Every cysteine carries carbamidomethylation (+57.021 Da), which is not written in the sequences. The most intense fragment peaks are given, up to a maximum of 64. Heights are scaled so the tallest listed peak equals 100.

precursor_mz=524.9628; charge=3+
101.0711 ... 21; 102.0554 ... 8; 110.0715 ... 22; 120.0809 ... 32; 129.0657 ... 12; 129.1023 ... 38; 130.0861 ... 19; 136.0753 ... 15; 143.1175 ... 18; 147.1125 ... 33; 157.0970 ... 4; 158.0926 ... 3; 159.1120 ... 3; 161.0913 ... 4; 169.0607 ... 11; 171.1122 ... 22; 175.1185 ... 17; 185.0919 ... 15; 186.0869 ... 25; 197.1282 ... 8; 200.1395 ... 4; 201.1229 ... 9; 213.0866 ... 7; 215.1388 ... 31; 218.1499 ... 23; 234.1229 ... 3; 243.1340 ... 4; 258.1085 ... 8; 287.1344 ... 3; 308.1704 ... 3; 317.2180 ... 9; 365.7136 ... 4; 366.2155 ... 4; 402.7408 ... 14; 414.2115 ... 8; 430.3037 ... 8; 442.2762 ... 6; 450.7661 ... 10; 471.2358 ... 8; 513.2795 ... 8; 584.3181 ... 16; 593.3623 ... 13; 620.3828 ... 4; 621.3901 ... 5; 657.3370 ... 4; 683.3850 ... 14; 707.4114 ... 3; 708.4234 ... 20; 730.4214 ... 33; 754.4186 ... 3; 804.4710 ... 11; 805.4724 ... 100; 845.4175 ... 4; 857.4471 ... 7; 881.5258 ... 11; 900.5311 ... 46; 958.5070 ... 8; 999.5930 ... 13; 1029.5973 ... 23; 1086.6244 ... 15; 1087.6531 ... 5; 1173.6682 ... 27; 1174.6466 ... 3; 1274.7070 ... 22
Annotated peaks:
y1: 147.1125
y2: 218.1499
y3: 317.2180
y3 2+: 159.1120
y4: 430.3037
y5: 593.3623
y6: 730.4214
y6 2+: 365.7136
y8: 900.5311
y8 2+: 450.7661
y9: 999.5930
y10: 1086.6244
y11: 1173.6682
y12: 1274.7070
b2: 171.1122
y1-H2O: 129.1023
y1-NH3: 130.0861
y2-H2O: 200.1395
y2-NH3: 201.1229
a2: 143.1175
internal-GQT: 287.1344
internal-GIH: 308.1704
internal-IHY: 414.2115
internal-GIHY: 471.2358
internal-HYLV: 513.2795
imm. Q: 101.0711
imm. H: 110.0715
imm. Y: 136.0753
Proposed peptide: IGQTSSVGIHYLVAK (confidence 0.99)
Formula: C71H117N19O21 | Theoretical neutral mass: 1571.8671 Da | Error: -0.4 ppm | Source protein: SWI/SNF-related matrix-associated actin-dependent regulator of chromatin subfamily A-like protein 1 (SMARCAL1, Q9NZC9) | Species: Homo sapiens

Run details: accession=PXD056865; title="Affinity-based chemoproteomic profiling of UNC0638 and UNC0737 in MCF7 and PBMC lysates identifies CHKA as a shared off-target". The sample originates from Homo sapiens. Conditions of this sample: strain: peripheral blood mononuclear cells; material: whole cell lysate; extract: affinity pull-down on immobilised UNC0965 (biotinylated UNC0638). Protease for the digest: trypsin. Data acquired on Q Exactive. Charge deconvolution was applied to those fragments whose charge was readable.